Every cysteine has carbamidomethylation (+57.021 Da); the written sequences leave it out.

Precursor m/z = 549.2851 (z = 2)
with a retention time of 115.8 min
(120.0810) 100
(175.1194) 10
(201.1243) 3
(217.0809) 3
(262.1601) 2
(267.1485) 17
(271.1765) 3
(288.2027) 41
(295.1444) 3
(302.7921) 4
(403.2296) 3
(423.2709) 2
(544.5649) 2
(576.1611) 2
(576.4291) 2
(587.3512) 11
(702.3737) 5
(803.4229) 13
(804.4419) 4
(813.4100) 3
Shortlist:
1. FFTDLADLR - 99%
Modifications: none
Chemical formula: C51H76N12O15
Calculated mass: 1096.5553 Da
Mass error: +0.3 ppm
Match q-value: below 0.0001
Assignments: 120.0810 is imm. F, 175.1194 is y1+, 217.0809 is internal TD, 267.1485 is a2+, 271.1765 is y2-NH3+, 288.2027 is y2+, 295.1444 is b2+, 403.2296 is y3+, 587.3512 is y5+, 702.3737 is y6+, 803.4229 is y7+

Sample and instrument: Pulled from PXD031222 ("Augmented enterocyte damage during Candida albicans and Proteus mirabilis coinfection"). The study covers Candida albicans and Proteus mirabilis HI4320. Sample details: strain: HI4320; medium: KBM cell culture medium; treatment: none (unconditioned medium); time: 5 h. Digestion of the proteins employed trypsin. Acquired on Q Exactive HF.